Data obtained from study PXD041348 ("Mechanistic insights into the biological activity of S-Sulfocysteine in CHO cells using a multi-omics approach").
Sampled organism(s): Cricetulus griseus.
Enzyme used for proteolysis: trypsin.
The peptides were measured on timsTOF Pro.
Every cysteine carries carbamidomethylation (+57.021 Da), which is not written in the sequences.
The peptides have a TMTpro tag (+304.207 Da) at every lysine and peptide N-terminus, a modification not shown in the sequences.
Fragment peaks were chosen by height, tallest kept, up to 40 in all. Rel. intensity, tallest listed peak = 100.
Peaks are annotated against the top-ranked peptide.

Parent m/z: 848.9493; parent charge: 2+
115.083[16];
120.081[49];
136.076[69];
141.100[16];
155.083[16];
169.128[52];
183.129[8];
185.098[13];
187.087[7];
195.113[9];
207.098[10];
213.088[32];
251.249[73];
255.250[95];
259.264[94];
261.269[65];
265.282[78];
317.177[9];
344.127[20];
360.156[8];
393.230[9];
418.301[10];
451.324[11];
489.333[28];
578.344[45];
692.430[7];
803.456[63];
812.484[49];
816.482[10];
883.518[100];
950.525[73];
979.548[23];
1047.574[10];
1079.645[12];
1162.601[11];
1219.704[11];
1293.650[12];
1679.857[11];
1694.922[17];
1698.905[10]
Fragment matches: 883.518 [b6] | 136.076 [immonium Y] | 120.081 [immonium F] | 812.484 [b5] | 489.333 [b2] | 1079.645 [b8] | 1219.704 [b10-H2O] | 418.301 [b1]
Plausible peptides:
1. IAPPEAPVTGYMF - 75%
2. none of these - 25%
Observed mass: 1695.884 Da